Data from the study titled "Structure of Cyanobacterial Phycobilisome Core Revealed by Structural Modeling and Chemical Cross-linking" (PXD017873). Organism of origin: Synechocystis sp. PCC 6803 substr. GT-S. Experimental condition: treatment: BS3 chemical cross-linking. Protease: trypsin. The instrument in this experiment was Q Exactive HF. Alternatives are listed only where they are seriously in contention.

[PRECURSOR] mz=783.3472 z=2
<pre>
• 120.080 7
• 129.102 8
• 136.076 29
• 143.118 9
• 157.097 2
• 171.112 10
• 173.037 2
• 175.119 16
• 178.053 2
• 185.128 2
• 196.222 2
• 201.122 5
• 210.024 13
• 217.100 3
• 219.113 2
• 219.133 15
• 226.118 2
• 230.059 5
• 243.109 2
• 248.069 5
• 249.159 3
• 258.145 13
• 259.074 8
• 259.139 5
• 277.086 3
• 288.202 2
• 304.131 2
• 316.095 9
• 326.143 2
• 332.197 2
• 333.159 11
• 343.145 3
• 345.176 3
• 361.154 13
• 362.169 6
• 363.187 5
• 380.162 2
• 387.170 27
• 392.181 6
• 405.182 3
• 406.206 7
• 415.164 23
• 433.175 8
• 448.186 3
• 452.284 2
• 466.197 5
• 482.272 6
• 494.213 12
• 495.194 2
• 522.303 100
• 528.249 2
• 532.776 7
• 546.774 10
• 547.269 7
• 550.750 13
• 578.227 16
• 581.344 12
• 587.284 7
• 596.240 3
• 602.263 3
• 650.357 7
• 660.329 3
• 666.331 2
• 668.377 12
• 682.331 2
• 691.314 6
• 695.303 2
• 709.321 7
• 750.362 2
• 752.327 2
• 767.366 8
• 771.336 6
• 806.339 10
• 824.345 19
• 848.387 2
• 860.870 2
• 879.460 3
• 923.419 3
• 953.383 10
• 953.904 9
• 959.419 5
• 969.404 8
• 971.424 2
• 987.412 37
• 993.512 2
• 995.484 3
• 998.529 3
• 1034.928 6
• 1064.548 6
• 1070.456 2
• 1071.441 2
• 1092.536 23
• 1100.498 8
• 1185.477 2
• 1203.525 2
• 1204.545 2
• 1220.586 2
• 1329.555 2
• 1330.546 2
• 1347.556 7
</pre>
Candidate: EM[Oxidation]GVYLDYICSGLS - 99%
PTMs: oxidation on M2
Mass error: +0.6 ppm
Explained intensity: 39%
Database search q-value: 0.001
Protein's organism: Synechocystis sp.
Residues whose order the peaks leave open: E1-M2, G3-V4, S11-G12, L13-S14
Peak annotations:
136.076 → Y immonium
201.122 → y2-H2O
219.133 → y2
230.059 → int. CSG-H2O
248.069 → int. CSG
258.145 → y3-H2O
259.074 → b2-H2O
277.086 → b2
304.131 → int. M[Oxidation]GV
316.095 → b3-H2O
345.176 → y4-H2O
361.154 → int. ICSG
363.187 → y4
380.162 → int. YIC
392.181 → int. YLD
405.182 → a4
415.164 → b4-H2O
433.175 → b4
448.186 → y5-H2O
466.197 → y5
495.194 → int. DYIC
578.227 → b5-H2O
596.240 → b5
691.314 → b6-H2O
709.321 → b6
806.339 → b7-H2O
824.345 → b7
923.419 → b8-CH4SO
959.419 → a8
969.404 → b8-H2O
987.412 → b8
1100.498 → b9
1329.555 → b12-H2O
1347.556 → b12